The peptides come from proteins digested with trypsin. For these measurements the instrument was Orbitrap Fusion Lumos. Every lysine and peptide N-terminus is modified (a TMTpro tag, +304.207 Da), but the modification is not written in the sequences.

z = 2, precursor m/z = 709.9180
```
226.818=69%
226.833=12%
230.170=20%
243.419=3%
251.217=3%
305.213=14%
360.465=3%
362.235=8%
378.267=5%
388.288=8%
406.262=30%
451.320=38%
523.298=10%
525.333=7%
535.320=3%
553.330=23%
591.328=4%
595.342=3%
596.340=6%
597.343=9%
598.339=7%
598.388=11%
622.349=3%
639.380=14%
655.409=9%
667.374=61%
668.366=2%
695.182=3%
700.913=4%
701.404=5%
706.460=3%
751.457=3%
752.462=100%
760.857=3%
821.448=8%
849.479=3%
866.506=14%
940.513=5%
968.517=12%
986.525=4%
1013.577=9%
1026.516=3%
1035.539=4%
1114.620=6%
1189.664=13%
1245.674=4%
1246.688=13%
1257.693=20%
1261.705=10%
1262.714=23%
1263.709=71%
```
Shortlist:
1. TFNPGFK (prob. 99%)
Chemical formula: C55[13C]14H105N11[15N]4O16 | Monoisotopic mass: 1417.8215 Da | Share of listed intensity explained: 51% | Cleavages seen: 6 of 6 | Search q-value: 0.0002 | Neutral mass: 1417.821 Da
Peaks accounted for: y4 at 752.46; b3 at 667.37; y1 at 451.32; b1 at 406.26; b2 at 553.33; a3 at 639.38; y5 at 866.51; intact tag at 305.21; b6 at 968.52; y2 at 598.39; y3 at 655.41; y6 at 1013.58; b5 at 821.45; a2 at 525.33; a1 at 378.27; prec-NH3²⁺ at 701.40; prec-H2O²⁺ at 700.91; y5-NH3 at 849.48; b2-H2O at 535.32